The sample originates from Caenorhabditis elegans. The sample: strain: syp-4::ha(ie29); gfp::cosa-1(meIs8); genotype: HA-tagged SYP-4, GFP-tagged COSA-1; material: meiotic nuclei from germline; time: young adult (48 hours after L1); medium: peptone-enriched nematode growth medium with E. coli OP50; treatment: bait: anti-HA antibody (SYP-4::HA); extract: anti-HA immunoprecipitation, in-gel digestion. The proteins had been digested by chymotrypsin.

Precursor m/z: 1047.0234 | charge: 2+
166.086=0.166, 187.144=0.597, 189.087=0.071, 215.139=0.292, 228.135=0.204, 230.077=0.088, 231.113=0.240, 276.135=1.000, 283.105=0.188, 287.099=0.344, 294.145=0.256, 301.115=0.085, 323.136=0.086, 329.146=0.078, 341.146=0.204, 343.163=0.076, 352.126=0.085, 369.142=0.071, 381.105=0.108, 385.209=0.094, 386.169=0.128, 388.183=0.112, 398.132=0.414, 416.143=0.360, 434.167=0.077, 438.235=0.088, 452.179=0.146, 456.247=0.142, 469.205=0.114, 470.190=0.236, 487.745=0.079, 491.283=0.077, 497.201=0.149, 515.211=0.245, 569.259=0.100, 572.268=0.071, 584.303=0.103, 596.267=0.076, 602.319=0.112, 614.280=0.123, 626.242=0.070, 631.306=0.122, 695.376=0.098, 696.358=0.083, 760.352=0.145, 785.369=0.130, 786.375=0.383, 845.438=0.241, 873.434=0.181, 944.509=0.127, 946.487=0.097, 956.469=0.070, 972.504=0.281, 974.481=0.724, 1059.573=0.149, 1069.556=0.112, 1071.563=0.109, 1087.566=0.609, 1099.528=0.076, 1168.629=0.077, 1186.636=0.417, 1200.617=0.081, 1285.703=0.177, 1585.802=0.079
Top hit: TISTAQKDEIVVEGNDVQF, 0.99
Elemental formula: C90H145N23O34; Precursor mass error: -0.1 ppm; Intensity explained: 58%; Bonds covered: 10 of 18; Protein: Large ribosomal subunit protein uL6 (rpl-9, Q95Y90); Precursor neutral mass: 2092.032 Da
Fragment annotation: 166.086 y1, 294.145 y2, 215.139 b2, 602.319 b6, 845.438 b8, 974.481 b9, 487.745 b9(2+), 1087.566 b10, 1186.636 b11, 1285.703 b12, 1585.802 b15, 276.135 y2-H2O, 385.209 b4-H2O, 456.247 b5-H2O, 584.303 b6-H2O, 956.469 b9-H2O, 1069.556 b10-H2O, 1168.629 b11-H2O, 187.144 a2, 946.487 a9, 1059.573 a10, 283.105 EGN-H2O internal, 287.099 GND internal, 301.115 EGN internal, 329.146 NDV internal, 343.163 DVQ internal, 386.169 GNDV internal, 388.183 STAQ internal, 416.143 EGND internal